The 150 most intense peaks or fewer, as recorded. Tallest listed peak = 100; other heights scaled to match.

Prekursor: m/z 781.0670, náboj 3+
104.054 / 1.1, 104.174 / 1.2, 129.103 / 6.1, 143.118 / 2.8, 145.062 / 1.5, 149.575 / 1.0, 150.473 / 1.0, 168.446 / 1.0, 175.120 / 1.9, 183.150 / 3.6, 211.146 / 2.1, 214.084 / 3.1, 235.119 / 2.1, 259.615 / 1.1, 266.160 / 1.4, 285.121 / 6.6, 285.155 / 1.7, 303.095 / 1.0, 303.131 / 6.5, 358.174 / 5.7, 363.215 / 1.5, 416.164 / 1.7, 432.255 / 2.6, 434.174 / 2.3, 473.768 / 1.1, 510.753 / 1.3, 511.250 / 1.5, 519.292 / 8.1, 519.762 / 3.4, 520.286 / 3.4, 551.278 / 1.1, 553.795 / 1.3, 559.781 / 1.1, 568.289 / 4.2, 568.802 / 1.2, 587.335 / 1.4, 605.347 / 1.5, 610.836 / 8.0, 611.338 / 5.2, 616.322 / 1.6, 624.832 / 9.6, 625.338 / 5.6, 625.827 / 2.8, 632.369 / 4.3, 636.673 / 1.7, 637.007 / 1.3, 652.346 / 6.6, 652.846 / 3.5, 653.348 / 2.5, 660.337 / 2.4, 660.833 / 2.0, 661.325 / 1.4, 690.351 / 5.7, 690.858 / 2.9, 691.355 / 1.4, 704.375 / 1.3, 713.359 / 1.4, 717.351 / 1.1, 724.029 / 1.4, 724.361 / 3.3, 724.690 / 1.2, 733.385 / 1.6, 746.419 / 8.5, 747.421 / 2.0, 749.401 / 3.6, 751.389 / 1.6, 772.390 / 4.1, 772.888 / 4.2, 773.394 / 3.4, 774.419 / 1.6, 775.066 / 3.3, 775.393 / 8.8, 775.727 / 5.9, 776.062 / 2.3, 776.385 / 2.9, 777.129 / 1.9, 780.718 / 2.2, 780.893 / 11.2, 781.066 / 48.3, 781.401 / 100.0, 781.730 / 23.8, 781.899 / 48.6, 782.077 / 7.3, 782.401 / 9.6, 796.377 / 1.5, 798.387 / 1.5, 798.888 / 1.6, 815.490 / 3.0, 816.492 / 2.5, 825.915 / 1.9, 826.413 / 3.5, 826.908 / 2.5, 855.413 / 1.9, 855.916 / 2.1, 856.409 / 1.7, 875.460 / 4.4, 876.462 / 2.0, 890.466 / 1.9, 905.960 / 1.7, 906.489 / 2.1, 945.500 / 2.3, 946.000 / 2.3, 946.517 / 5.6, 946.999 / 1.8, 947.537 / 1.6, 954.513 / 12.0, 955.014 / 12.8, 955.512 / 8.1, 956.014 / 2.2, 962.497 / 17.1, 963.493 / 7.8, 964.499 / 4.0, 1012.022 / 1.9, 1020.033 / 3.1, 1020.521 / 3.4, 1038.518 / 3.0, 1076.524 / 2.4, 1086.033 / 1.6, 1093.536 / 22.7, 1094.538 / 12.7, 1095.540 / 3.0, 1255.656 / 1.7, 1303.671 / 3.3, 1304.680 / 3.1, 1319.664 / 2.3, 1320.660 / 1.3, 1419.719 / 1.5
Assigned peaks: 175.120 = y1 +R, 432.255 = y4 +GLS, 519.292 = y5 +S, 632.369 = y6 +I, 746.419 = y7 +N, 875.460 = y8 +E, 962.497 = y9 +S, 1093.536 = y10 +M, 1303.671 = y12 +PI, 652.346 = y12++, 954.513 = y17++, 1020.033 = y18++ +M, 145.062 = b2 +GS, 303.131 = b4 +SA, 434.174 = b5 +M, 796.377 = b8 +PHK, 1038.518 = b10 +KN, 519.762 = b10++, 568.289 = b11++ +P, 624.832 = b12++ +I, 690.351 = b13++ +M, 798.387 = b15++ +SE, 855.413 = b16++ +N, 945.500 = y17-H2O++, 214.084 = b3-H2O, 285.121 = b4-H2O, 416.164 = b5-H2O, 1020.521 = b10-H2O, 510.753 = b10-H2O++, 511.250 = b10-NH3++, 559.781 = b11-NH3++, 616.322 = b12-NH3++, 775.066 = precursor-H2O+++, 775.393 = precursor-NH3+++, 781.066 = precursor+++, 183.150 = PI-CO internal, 211.146 = PI internal, 235.119 = PH internal, 266.160 = HK internal, 363.215 = PHK internal, 104.054 = imm M, 625.338 = b12++ M+1, 652.846 = y12++ M+1, 653.348 = y12++ M+2, 690.858 = b13++ M+1, 691.355 = b13++ M+2, 747.421 = y7 M+1, 775.727 = precursor-NH3+++ M+1, 776.062 = precursor-NH3+++ M+2, 781.401 = precursor+++ M+1, 781.730 = precursor+++ M+2, 798.888 = b15++ M+1, 855.916 = b16++ M+1, 876.462 = y8 M+1, 946.000 = y17-H2O++ M+1, 955.014 = y17++ M+1, 955.512 = y17++ M+2, 956.014 = y17++ M+3, 963.493 = y9 M+1, 964.499 = y9 M+2, 1094.538 = y10 M+1, 1095.540 = y10 M+2, 1304.680 = y12 M+1
Possible identities:
- GSSAMPHKKNPIMSENISGLSR (0.99)
PTMs: none
Elemental formula: C97H165N31O32S2
Theoretical neutral mass: 2340.1678 Da
Bonds covered: 14 of 21
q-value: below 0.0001
From protein: Adenylosuccinate lyase (DEACI_1631, A0A8S0W2T4)
Protein positions: 261-282
Protein's organism: Acididesulfobacillus acetoxydans
Neutral mass: 2340.179 Da

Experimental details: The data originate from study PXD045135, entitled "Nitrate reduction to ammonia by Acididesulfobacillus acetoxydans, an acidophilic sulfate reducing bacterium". Species: Acididesulfobacillus acetoxydans. Sample details: strain: DSM 29876; material: cells; medium: anoxic basal medium with glycerol and yeast extract; time: mid-exponential phase; treatment: sulfate as electron acceptor (20 mM sulfate). Proteins were digested with trypsin. Setup: Orbitrap Exploris 480, HCD.